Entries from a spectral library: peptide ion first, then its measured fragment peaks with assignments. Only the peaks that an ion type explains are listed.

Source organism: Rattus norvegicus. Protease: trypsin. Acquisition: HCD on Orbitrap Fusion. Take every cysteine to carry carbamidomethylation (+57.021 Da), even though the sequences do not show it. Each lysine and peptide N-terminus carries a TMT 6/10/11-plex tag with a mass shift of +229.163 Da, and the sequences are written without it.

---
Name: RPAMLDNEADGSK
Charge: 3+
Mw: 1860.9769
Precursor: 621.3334
peak_list:
  457.260: 100.0  # b6++
  520.330: 61.3  # y3
  635.357: 37.7  # y4
  230.170: 31.5  # tag ion
  514.282: 30.1  # b7++
  668.376: 27.3  # b4-NH3
  706.394: 25.0  # y5
  578.803: 24.6  # b8++
  537.336: 23.7  # b3-NH3
  913.513: 21.7  # b6
  376.276: 19.1  # y1
  671.835: 14.4  # b10++
  463.308: 12.9  # y2
  343.205: 12.1  # b4++
  505.769: 11.3  # b7-NH3++
  896.487: 10.1  # b6-NH3
  386.272: 9.9  # b1
  1027.556: 9.7  # b7
  399.747: 8.6  # b5++
  685.402: 7.9  # b4
  949.479: 7.8  # y7
  1128.603: 7.3  # a8
  570.290: 6.1  # b8-NH3++
  657.407: 6.0  # a4
  781.460: 6.0  # b5-NH3
  770.492: 6.0  # a5
  614.322: 5.7  # b9++
  835.436: 4.8  # y6
  1156.598: 4.6  # b8
  1010.530: 4.3  # b7-NH3
  817.425: 4.3  # y6-H2O
  277.684: 4.1  # b3++
  663.323: 4.0  # b10-NH3++
  554.362: 3.8  # b3
  300.138: 3.4  # int PAM
  617.346: 3.4  # y4-H2O
  798.487: 3.1  # b5
  1342.662: 3.0  # b10
  528.249: 2.9  # int PAMLD
  700.346: 2.9  # b11++
  244.093: 2.6  # int NE
  169.097: 2.5  # int PA
Confidence: confident

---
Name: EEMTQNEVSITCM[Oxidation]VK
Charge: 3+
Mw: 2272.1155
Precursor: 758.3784
peak_list:
  230.170: 100.0  # tag ion
  376.277: 80.3  # y1
  359.213: 30.3  # b1
  848.402: 27.6  # b5
  619.297: 21.9  # b3
  819.462: 19.4  # y5-CH4SO
  475.345: 19.0  # y2
  720.345: 18.2  # b4
  558.383: 14.7  # y3-CH4SO
  488.257: 14.5  # b2
  1091.487: 14.1  # b7
  702.333: 11.7  # b4-H2O
  962.447: 11.2  # b6
  1019.576: 10.6  # y7-CH4SO
  718.412: 10.1  # y4-CH4SO
  1259.577: 8.4  # b9-H2O
  622.382: 8.0  # y3
  331.218: 6.9  # a1
  820.408: 5.9  # a5
Confidence: confident

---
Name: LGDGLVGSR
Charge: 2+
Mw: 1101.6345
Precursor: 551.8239
peak_list:
  588.347: 100.0  # y6
  230.170: 63.6  # tag ion
  685.409: 61.8  # b5
  515.303: 44.3  # b3
  572.325: 40.1  # b4
  657.414: 33.7  # a5
  175.119: 29.1  # y1
  760.395: 28.1  # y8
  302.146: 18.6  # y3-NH3
  158.092: 17.4  # y1-NH3
  784.477: 16.2  # b6
  542.820: 14.9  # precursor-H2O++
  315.260: 14.0  # a1
  841.498: 12.3  # b7
  343.255: 11.3  # b1
  245.125: 8.8  # y2-NH3
  401.215: 8.4  # y4-NH3
  319.173: 6.9  # y3
  756.482: 6.8  # a6
  418.241: 5.7  # y4
  343.162: 5.6  # int GDGL
  570.336: 4.9  # y6-H2O
  400.277: 4.9  # b2
  703.373: 4.1  # y7
  571.321: 3.8  # y6-NH3
  262.151: 3.0  # y2
Confidence: confident

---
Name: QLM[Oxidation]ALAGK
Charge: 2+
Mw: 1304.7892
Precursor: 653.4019
peak_list:
  621.403: 100.0  # precursor-CH4SO++
  230.170: 36.0  # tag ion
  358.229: 28.5  # b1
  433.297: 17.2  # y2
  504.335: 15.5  # y3
  771.493: 14.8  # y6-CH4SO
  471.313: 14.7  # b2
  330.234: 14.2  # a1
  884.577: 12.0  # y7-CH4SO
  625.387: 11.9  # b4-CH4SO
  688.456: 11.6  # y5
  617.419: 10.6  # y4
  738.472: 10.6  # b5-CH4SO
  554.351: 9.3  # b3-CH4SO
  443.318: 7.8  # a2
  376.276: 7.4  # y1
  809.509: 5.9  # b6-CH4SO
  618.349: 3.2  # b3
  866.529: 2.3  # b7-CH4SO
  689.385: 2.2  # b4
  802.470: 1.7  # b5
Confidence: confident

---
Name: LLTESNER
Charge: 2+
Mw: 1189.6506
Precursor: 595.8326
peak_list:
  230.170: 100.0  # tag ion
  175.119: 61.1  # y1
  343.255: 41.6  # b1
  456.339: 31.8  # b2
  505.237: 31.2  # y4
  848.410: 28.0  # y7
  686.429: 28.0  # b4
  315.260: 24.3  # a1
  557.387: 23.0  # b3
  735.327: 17.5  # y6
  158.092: 15.4  # y1-NH3
  773.461: 14.0  # b5
  539.376: 12.8  # b3-H2O
  887.504: 11.0  # b6
  658.434: 10.4  # a4
  401.178: 8.8  # y3-NH3
  755.451: 8.6  # b5-H2O
  634.279: 7.3  # y5
  287.135: 6.9  # y2-NH3
  304.162: 6.5  # y2
  668.419: 5.8  # b4-H2O
  428.344: 5.7  # a2
  745.466: 5.3  # a5
  488.210: 5.2  # y4-NH3
  859.509: 4.8  # a6
  231.098: 4.7  # int TE
  331.125: 4.4  # int ESN
  418.205: 4.1  # y3
  313.115: 4.1  # int ESN-H2O
  487.226: 4.0  # y4-H2O
  202.082: 3.7  # int SN
  586.829: 3.6  # precursor-H2O++
Confidence: confident